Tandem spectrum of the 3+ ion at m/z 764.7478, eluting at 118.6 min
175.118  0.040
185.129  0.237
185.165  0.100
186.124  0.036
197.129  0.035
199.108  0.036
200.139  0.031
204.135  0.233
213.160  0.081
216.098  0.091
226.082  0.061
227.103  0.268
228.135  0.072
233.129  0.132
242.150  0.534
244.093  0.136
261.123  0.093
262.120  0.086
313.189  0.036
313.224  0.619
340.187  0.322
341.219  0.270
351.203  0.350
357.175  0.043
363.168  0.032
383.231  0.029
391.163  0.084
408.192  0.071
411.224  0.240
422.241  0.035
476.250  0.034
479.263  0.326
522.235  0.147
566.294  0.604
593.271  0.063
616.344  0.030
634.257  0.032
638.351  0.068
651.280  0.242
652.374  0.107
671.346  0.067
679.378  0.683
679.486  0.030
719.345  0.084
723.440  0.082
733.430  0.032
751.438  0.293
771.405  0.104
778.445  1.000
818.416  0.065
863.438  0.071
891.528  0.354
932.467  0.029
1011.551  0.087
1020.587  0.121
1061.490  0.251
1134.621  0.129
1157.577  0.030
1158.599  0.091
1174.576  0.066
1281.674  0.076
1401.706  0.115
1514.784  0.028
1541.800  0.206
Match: LAGVPELAPYFNEIVISGAFGK - 98%
Modified residues: none
Elemental formula: C109H166N24O30
Theoretical neutral mass: 2291.2202 Da
Error: +0.6 ppm
Explained intensity: 86%
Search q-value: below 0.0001
Observed mass: 2291.222 Da
Interpreted peaks:
| m/z | ion |
|---|---|
| 204.135 | y2 +GK |
| 351.203 | y3 +F |
| 422.241 | y4 +A |
| 479.263 | y5 +G |
| 566.294 | y6 +S |
| 679.378 | y7 +I |
| 778.445 | y8 +V |
| 891.528 | y9 +I |
| 1134.621 | y11 +NE |
| 1281.674 | y12 +F |
| 1541.800 | y14 +PY |
| 771.405 | y14^2 |
| 185.129 | b2 +LA |
| 242.150 | b3 +G |
| 341.219 | b4 +V |
| 751.438 | b8 |
| 1011.551 | b10 +PY |
| 1401.706 | b13 +FNE |
| 1514.784 | b14 +I |
| 186.124 | y2-H2O |
| 733.430 | b8-H2O |
| 313.224 | a4 |
| 723.440 | a8 |
| 185.165 | int(IV-CO) |
| 197.129 | int(VP) |
| 199.108 | int(PE-CO) |
| 213.160 | int(IV) |
| 216.098 | int(SGA) |
| 226.082 | int(NE-H2O) |
| 227.103 | int(PE) |
| 228.135 | int(AGV) |
| 233.129 | int(PY-CO) |
| 244.093 | int(NE) |
| 261.123 | int(PY) |
| 262.120 | int(FN) |
| 340.187 | int(PEL) |
| 357.175 | int(NEI) |
| 363.168 | int(SGAF) |
| 391.163 | int(FNE) |
| 408.192 | int(PYF) |
| 411.224 | int(PELA) |
| 522.235 | int(PYFN) |
| 651.280 | int(PYFNE) |

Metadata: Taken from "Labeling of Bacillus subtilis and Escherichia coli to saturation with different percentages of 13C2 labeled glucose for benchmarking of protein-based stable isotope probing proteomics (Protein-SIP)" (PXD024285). The study covers Escherichia coli and Bacillus subtilis subsp. subtilis 6051-HGW. The sample: strain: ATCC 6051; material: cells; medium: Bacillus minimal medium with glucose; treatment: glucose-2-13C labeling; dose: 0% 13C2 glucose (natural abundance). Protease for the digest: trypsin. The measurements used Q Exactive Plus as the mass spectrometer and HCD for fragmentation.